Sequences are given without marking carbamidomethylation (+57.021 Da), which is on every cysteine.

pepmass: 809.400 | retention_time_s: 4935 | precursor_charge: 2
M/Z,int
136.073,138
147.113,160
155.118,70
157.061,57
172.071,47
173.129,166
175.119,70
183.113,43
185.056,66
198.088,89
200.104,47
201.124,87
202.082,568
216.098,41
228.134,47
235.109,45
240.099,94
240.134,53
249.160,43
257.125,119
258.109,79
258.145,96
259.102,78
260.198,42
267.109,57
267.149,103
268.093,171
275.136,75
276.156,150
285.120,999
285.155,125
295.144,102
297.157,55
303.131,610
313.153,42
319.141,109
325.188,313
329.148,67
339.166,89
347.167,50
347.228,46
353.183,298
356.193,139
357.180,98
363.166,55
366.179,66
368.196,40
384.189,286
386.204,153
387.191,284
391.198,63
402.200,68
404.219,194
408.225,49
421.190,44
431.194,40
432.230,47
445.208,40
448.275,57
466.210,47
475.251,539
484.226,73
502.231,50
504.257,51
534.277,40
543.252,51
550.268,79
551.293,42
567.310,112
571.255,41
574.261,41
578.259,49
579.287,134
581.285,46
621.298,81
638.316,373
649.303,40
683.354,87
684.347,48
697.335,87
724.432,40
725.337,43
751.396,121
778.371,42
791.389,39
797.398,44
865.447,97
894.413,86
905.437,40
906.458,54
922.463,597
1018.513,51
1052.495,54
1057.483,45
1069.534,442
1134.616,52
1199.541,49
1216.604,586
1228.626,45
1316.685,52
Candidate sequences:
#1 SNTVFFGNLYAQEK - 99%
Molecular formula: C74H108N18O23; Theoretical neutral mass: 1616.7835 Da; Share of listed intensity explained: 65%; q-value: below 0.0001; Source protein: Anaphase-promoting complex subunit 4 WD40 domain-containing protein (g.16689, A0A1B6G4E3); Residues: 379-392; Order not shown by the fragments: S1-N2
Marked peaks: 147.113 [y1], 276.156 [y2], 404.219 [y3], 475.251 [y4], 638.316 [y5], 751.396 [y6], 865.447 [y7], 922.463 [y8], 1069.534 [y9], 1216.604 [y10], 202.082 [b2], 303.131 [b3], 402.200 [b4], 258.145 [y2-H2O], 386.204 [y3-H2O], 387.191 [y3-NH3], 905.437 [y8-NH3], 185.056 [b2-NH3], 285.120 [b3-H2O], 384.189 [b4-H2O], 275.136 [a3], 172.071 [internal GN], 173.129 [internal TV-CO], 183.113 [internal TV-H2O], 198.088 [internal NT-H2O], 200.104 [internal AQ], 201.124 [internal TV], 216.098 [internal NT], 228.134 [internal NL], 235.109 [internal YA], 240.099 [internal QE-H2O], 258.109 [internal QE], 267.149 [internal FF-CO], 285.155 [internal GNL], 295.144 [internal FF], 319.141 [internal FGN], 329.148 [internal AQE], 363.166 [internal YAQ], 391.198 [internal NLY], 466.210 [internal FFGN]

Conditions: Experimental condition: organism: Cuerna striata; material: spermatostyles (pooled from several males); extract: SDS-PAGE gel slice, in-gel tryptic digest; fraction: gel slice 2. The peptides result from digestion with trypsin. For these measurements the instrument was Orbitrap Fusion Lumos.